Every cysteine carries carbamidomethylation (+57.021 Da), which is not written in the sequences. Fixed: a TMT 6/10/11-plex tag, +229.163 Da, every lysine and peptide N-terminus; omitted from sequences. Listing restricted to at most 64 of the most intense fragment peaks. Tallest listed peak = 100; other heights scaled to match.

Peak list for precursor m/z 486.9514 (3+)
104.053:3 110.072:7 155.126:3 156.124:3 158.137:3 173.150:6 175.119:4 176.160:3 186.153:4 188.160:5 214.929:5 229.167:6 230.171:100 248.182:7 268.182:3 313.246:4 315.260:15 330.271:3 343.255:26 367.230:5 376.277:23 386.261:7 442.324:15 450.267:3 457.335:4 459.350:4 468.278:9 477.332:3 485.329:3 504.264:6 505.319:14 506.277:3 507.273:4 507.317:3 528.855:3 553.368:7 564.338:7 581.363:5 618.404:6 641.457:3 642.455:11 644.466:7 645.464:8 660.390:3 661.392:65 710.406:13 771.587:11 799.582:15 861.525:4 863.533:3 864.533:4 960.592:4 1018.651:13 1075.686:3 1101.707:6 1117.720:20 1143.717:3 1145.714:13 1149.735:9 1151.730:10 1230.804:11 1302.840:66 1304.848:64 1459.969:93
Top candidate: HTIEMIEK
Conf.: 0.90
Other possibilities: none
Modifications: only the fixed ones | Molecular formula: C59[13C]8H113N13[15N]2O18S | Monoisotopic mass: 1457.8318 Da | Mass error: +0.4 ppm | Matched intensity: 24% | Source protein: PHD finger protein 3 (PHF3, Q92576) | Species: Homo sapiens | Precursor neutral mass: 1457.832 Da | Order taken from the database: none
Matched peaks:
230.171 intact tag
376.277 y1
505.319 y2
710.406 b4
468.278 b2
553.368 a3
110.072 H immonium
618.404 y3
367.230 b1
581.363 b3
104.053 M immonium
450.267 b2-H2O

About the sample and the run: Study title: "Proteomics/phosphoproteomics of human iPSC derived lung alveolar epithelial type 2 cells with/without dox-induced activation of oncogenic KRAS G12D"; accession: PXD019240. The origin of the sample is Homo sapiens. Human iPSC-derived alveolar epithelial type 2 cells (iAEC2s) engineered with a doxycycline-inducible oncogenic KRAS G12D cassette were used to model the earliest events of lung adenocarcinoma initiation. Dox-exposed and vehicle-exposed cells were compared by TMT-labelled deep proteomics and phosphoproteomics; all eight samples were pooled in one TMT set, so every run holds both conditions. Sample details: strain: iPSC line with NKX2-1 GFP and SFTPC tdTomato reporters; material: iPSC-derived alveolar epithelial type 2 cells; genotype: doxycycline-inducible KRAS G12D in AAVS1; extract: whole proteome; tmt mix: doxycycline vs vehicle. Proteins were cut into peptides with trypsin. Instrument of acquisition: Q Exactive HF-X. Note that fragments of known charge are reported as if singly charged.